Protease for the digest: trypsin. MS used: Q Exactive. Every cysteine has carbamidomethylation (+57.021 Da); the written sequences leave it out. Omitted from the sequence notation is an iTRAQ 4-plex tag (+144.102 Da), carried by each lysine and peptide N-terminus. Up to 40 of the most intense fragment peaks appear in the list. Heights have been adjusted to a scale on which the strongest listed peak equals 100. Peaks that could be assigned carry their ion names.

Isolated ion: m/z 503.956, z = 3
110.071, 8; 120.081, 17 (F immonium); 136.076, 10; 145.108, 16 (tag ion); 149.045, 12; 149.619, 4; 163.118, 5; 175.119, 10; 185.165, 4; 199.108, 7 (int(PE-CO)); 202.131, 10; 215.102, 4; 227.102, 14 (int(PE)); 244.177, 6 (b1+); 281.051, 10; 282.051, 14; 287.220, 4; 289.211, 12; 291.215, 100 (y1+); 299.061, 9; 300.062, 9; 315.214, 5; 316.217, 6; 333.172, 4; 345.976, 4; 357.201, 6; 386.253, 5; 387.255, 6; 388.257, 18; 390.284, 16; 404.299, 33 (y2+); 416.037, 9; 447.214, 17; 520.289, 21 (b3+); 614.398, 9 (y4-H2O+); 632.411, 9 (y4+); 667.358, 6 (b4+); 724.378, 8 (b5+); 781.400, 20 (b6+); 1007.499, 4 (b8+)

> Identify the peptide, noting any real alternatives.
VFEFGGPEVLK [secure]